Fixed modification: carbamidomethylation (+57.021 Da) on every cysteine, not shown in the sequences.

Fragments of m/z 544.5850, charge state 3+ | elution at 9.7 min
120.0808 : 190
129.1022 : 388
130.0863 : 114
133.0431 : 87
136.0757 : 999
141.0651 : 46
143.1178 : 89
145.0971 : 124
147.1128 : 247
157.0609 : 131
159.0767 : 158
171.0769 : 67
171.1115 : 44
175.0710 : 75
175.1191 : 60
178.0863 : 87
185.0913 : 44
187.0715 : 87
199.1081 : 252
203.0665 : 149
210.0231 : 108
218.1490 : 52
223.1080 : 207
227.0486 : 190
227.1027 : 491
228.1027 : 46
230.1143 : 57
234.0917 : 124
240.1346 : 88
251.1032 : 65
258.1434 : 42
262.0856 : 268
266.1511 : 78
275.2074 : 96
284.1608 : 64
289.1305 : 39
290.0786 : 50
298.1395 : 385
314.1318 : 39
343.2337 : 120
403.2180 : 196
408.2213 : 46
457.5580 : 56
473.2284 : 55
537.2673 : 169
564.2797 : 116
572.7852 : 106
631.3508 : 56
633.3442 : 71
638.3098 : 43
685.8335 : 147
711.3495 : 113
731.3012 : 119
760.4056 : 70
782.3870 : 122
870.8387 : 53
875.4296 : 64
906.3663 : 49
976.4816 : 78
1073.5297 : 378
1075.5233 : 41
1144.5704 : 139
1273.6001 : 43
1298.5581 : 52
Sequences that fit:
1. TCPEAPTDECKPVK: 99%
Theoretical neutral mass: 1630.7331 Da
Backbone bonds with an ion: 10 of 13
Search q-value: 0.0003
Protein match: Serotransferrin (TF, P02787)
Location: 349-362
Observed mass: 1630.733 Da
Termini: one end was not made by the enzyme
Order not fixed by the main ion series: T1-C2, C10-K11, P12-V13
Ions assigned:
y1-H2O	129.10
y1-NH3	130.09
imm(C(cam))	133.04
y1	147.11
a2	234.09
b2	262.09
int. PEA	298.14
int. PTD	314.13
y3	343.23
y12^3	457.56
y9^2	537.27
y10-NH3^2	564.28
y10^2	572.79
y5	631.35
y12^2	685.83
int. PTDECK	731.30
y6	760.41
y7	875.43
y8	976.48
y9	1073.53
y10	1144.57
y11	1273.60

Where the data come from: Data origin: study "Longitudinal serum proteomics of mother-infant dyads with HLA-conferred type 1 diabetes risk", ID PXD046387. The sample was sourced from Homo sapiens. Sample details: material: cord blood serum; clinical group: HLA-conferred type 1 diabetes risk; time: birth. Cleaved with trypsin. Spectra were acquired by HCD fragmentation; the instrument was Q Exactive HF.